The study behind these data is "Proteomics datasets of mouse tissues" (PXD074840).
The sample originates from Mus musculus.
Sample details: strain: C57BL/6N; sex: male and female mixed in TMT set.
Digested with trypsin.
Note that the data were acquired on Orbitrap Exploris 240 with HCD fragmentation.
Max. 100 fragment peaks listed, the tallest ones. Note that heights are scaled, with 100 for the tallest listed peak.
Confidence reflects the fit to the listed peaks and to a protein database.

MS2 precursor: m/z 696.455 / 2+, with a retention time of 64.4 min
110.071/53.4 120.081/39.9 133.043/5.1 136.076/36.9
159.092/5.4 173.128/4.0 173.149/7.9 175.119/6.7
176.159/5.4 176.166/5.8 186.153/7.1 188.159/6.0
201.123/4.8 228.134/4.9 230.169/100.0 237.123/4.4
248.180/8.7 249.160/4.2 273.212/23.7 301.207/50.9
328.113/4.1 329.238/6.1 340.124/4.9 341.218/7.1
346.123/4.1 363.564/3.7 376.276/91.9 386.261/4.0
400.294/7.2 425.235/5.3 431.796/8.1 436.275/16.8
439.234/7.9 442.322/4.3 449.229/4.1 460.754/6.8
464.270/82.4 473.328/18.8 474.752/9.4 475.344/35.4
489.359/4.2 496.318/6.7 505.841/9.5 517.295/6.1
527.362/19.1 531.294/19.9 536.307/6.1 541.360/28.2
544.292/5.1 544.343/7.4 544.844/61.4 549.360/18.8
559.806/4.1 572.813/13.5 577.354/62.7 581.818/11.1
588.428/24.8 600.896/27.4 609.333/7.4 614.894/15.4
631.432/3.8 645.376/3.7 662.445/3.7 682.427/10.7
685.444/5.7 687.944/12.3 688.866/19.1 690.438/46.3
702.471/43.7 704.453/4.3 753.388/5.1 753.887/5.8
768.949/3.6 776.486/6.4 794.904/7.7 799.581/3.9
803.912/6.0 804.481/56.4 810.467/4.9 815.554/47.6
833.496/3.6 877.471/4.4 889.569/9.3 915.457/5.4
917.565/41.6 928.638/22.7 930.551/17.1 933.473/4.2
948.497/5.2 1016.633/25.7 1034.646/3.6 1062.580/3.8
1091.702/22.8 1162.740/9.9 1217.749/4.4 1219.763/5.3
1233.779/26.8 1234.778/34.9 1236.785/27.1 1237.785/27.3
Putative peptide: (+229.16)-AYILNLVK(+229.16)
Match confidence: very high
Molecular formula: C61[13C]8H116N12[15N]2O15
Share of listed intensity explained: 54%
Backbone bonds with an ion: 7 of 7
Source protein: T-complex protein 1 subunit delta (Cct4, P80315)
Location: 281-288
Protein's organism: Mus musculus
Observed mass: 1390.895 Da
Fragment ions: y1 (376.28) | y2 (475.34) | y3 (588.43) | y4 (702.47) | y5 (815.55) | y6 (928.64) | y7 (1091.70) | b1 (301.21) | b2 (464.27) | b3 (577.35) | b4 (690.44) | b5 (804.48) | b6 (917.57) | b7 (1016.63) | y4-NH3 (685.44) | a1 (273.21) | a2 (436.28) | a3 (549.36) | a4 (662.45) | a5 (776.49) | a6 (889.57) | p-NH3^2 (687.94) | int(LN) (228.13) | int(ILN) (341.22) | imm. Y (136.08) | cleaved tag (230.17)